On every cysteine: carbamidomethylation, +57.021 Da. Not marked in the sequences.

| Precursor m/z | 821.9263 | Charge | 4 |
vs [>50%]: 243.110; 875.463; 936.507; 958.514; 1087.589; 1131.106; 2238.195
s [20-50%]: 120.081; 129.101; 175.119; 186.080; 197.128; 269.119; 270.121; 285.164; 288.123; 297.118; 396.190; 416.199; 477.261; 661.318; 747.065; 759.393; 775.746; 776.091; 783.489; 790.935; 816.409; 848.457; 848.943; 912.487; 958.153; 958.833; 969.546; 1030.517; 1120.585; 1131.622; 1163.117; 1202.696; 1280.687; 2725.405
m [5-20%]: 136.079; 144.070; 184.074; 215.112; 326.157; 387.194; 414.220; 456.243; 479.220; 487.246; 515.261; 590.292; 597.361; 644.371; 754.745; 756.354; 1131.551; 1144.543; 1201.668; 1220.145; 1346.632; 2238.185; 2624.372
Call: VANGAFTGEISPGM[+15.9949]IKDLGATWVVLGHSERR (confidence 90%)
Modified residues: oxidation on M14
Error: -0.3 ppm
Matched intensity: 37%
Precursor neutral mass: 3283.676 Da
Ions assigned: {"imm. F": 120.081, "y1": 175.119, "int ANG": 243.110, "b5-NH3": 396.190, "y8++": 477.261, "b7": 661.318, "y21+++": 775.746, "y14++": 790.935, "y15++": 848.457, "y24+++": 875.463, "y16++": 912.487, "y8-NH3": 936.507, "y26+++": 958.153, "y21-CH4SO++": 1131.106, "b12": 1144.543, "y21++": 1163.117, "y20": 2238.185, "y24": 2624.372, "y25": 2725.405}

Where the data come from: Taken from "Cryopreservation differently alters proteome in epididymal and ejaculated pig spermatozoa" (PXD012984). The sample analysed here came from Sus scrofa domesticus. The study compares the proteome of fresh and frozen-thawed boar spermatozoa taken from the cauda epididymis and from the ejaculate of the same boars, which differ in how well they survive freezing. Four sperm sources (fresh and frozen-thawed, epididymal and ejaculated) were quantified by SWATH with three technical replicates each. Conditions of this sample: material: spermatozoa. Proteins were digested with trypsin. Source instrument: TripleTOF 5600.